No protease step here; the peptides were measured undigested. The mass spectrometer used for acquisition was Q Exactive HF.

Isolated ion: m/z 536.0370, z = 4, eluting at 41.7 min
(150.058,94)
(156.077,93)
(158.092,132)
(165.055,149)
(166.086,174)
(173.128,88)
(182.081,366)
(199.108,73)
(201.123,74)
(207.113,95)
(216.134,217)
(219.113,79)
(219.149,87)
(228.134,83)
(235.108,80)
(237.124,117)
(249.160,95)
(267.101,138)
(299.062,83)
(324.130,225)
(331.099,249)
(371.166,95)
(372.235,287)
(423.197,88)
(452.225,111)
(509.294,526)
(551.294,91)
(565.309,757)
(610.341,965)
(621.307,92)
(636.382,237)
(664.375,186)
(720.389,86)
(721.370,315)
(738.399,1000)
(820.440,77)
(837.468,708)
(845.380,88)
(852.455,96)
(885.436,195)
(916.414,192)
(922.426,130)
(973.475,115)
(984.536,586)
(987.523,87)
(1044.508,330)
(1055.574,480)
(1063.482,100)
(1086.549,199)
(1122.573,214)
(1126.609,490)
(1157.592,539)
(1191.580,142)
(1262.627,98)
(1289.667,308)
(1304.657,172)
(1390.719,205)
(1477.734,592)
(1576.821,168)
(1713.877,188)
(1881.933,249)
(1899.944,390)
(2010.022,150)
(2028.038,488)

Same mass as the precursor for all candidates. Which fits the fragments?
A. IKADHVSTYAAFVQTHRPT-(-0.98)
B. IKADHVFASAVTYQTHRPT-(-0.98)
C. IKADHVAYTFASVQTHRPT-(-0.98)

The peptide is IKADHVSTYAAFVQTHRPT-(-0.98) (A).

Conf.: very high
Annotated peaks:
mz,ion
216.13,y2
372.24,y3
509.29,y4
610.34,y5
738.40,y6
837.47,y7
984.54,y8
1055.57,y9
1126.61,y10
1289.67,y11
1390.72,y12
1576.82,y14
1713.88,y15
1899.94,y17
2028.04,y18
565.31,b5
664.38,b6
852.46,b8
1086.55,b10
1157.59,b11
1304.66,b12
720.39,y6-H2O
721.37,y6-NH3
820.44,y7-NH3
1881.93,y17-H2O
2010.02,y18-H2O
636.38,a6
207.11,YA-CO internal
219.11,AF internal
228.13,VQ internal
235.11,YA internal
324.13,ADH internal
423.20,ADHV internal
452.23,KADH internal